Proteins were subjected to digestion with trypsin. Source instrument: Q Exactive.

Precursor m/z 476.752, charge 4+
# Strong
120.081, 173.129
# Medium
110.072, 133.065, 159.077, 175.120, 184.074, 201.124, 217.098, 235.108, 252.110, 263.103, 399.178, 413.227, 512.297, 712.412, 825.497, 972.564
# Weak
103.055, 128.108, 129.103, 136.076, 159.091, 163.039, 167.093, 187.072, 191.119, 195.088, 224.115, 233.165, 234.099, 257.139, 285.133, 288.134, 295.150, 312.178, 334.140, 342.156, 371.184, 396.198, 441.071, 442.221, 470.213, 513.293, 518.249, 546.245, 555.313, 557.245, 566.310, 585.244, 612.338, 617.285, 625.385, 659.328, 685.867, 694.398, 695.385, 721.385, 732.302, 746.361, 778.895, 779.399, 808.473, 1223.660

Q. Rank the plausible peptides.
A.
#1 SLFDAFGGHFISLVTHR - 0.99

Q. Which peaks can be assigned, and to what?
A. 175.120: y1+ | 312.178: y2+ | 413.227: y3+ | 512.297: y4+ | 625.385: y5+ | 712.412: y6+ | 825.497: y7+ | 972.564: y8+ | 555.313: y9++ | 1223.660: y11+ | 612.338: y11++ | 685.867: y12++ | 721.385: y13++ | 778.895: y14++ | 201.124: b2+ | 295.150: y2-NH3+ | 396.198: y3-NH3+ | 694.398: y6-H2O+ | 695.385: y6-NH3+ | 808.473: y7-NH3+ | 173.129: a2+ | 159.077: DA-CO internal | 167.093: GH-CO internal | 187.072: DA internal | 195.088: GH internal | 235.108: FD-CO internal | 252.110: GGH internal | 257.139: HF-CO internal | 263.103: FD internal | 285.133: HF internal | 334.140: FDA internal | 342.156: GHF internal | 399.178: FGGH internal | 110.072: imm H | 120.081: imm F

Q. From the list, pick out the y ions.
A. y1, y2, y3, y4, y5, y6, y7, y8, y9, y11, y12, y13 and y14.

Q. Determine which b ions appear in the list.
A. b2.

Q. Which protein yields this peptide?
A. Nucleolar protein 9 (nop9, Q7S5H0), residues 157 to 173.

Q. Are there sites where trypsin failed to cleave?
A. Zero.